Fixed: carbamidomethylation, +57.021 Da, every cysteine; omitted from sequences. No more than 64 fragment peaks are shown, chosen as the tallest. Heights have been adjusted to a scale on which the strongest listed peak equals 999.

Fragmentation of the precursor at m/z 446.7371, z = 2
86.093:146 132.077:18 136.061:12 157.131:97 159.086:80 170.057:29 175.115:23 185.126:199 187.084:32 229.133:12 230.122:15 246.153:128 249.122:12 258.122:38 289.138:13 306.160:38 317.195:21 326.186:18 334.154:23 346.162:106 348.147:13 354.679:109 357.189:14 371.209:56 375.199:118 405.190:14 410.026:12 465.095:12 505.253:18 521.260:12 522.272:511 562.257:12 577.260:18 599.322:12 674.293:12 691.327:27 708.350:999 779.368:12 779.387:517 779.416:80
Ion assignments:
708.35  y5
779.39  y6
522.27  y4
185.13  b2
246.15  y2
375.20  y3
354.68  y5^2
346.16  y5-NH3^2
157.13  a2
371.21  b3
258.12  int. AW
306.16  int. WF-CO
691.33  y5-NH3
334.15  int. WF
357.19  y3-H2O
405.19  int. AWF
229.13  y2-NH3
Suggested sequence: IAWFEAR
P(correct): 99%
Modified residues: none
Monoisotopic mass: 891.4603 Da
From protein: L-amino acid N-acyltransferase MnaT (mnaT, P76112)
Location: 40-46
Precursor neutral mass: 891.460 Da

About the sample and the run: organism=Escherichia coli. Recorded for this sample: extract: phosphopeptide enrichment. The peptides result from digestion with trypsin. Measurements were performed with TripleTOF 5600 as the instrument.